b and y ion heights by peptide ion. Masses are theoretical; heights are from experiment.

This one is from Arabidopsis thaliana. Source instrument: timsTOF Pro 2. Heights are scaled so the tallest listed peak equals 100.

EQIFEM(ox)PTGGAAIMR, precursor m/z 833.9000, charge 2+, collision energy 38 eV
258.108	78	b2+
306.159	66	y2+
371.193	78	b3+
518.261	13	b4+
618.339	15	y6+
647.304	50	b5+
675.361	55	y7+
794.339	41	b6+
873.461	100	y9+
1020.497	37	y10+
1149.539	27	y11+

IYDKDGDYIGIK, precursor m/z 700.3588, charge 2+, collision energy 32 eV
317.218	68	y3+
593.366	63	y5+
635.304	40	b5+
765.414	81	y7+
880.441	48	y8+
970.415	27	b8+
1123.563	100	y10+

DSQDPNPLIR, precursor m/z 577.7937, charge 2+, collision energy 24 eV
331.125	54	b3+
446.152	77	b4+
498.340	10	y4+
543.205	38	b5+
657.247	31	b6+
709.436	100	y6+
824.462	25	y7+
867.384	71	b8+
952.521	31	y8+

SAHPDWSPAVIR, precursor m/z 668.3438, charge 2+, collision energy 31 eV
296.135	53	b3+
555.361	32	y5+
694.294	13	b6+
781.326	45	b7+
828.473	38	y7+
1040.552	100	y9+

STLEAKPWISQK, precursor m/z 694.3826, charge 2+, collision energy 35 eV
362.203	47	y3+
431.214	100	b4+
758.420	63	y6+
886.515	70	y7+
913.478	32	b8+
1026.562	60	b9+
1086.594	44	y9+

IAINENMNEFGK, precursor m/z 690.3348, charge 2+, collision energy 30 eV
351.203	93	y3+
594.288	100	y5+
725.329	89	y6+
839.372	81	y7+
968.414	26	y8+
1082.457	90	y9+
1266.578	37	y11+

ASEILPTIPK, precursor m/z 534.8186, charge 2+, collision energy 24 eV
244.166	72	y2+
288.119	6	b3+
401.203	70	b4+
514.287	54	b5+
555.350	41	y5+
668.434	100	y6+
712.388	21	b7+
781.518	67	y7+
910.561	65	y8+
997.593	46	y9+

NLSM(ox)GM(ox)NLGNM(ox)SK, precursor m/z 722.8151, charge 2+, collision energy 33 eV
228.134	59	b2+
462.202	20	b4+
552.245	43	y5+
665.329	30	y6+
666.259	69	b6+
779.372	86	y7+
893.386	61	b8+
926.407	100	y8+
983.428	38	y9+
1130.464	53	y10+
1217.496	66	y11+

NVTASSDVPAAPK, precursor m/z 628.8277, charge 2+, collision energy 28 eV
315.166	100	b3+
386.240	28	y4+
483.293	19	y5+
697.388	45	y7+
774.363	50	b8+
784.420	48	y8+
871.452	31	y9+
942.489	40	y10+
1043.537	25	y11+

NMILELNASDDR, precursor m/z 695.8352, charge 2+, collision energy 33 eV
290.146	97	y2+
359.175	43	b3+
405.173	19	y3+
563.242	100	y5+
677.285	47	y6+
714.385	53	b6+
790.369	58	y7+
919.412	72	y8+
1032.496	76	y9+
1145.580	60	y10+

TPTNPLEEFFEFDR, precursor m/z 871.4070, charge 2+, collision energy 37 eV
414.198	100	b4+
624.335	47	b6+
713.325	29	y5+
753.378	53	b7+
860.394	54	y6+
989.436	43	y7+
1118.479	39	y8+
1231.563	47	y9+
1328.616	68	y10+
1442.659	49	y11+

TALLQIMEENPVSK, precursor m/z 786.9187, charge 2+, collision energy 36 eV
286.176	83	b3+
430.266	76	y4+
527.319	100	b5+
544.309	63	y5+
640.403	87	b6+
673.352	26	y6+
771.443	71	b7+
802.394	70	y7+
933.435	63	y8+
1029.529	59	b9+
1046.519	14	y9+
1174.577	54	y10+

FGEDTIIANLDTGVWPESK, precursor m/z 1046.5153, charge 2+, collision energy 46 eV
802.409	100	y7+
847.420	74	b8+
1018.484	27	y9+
1245.611	100	y11+
1290.621	67	b12+
1316.648	87	y12+
1429.732	71	y13+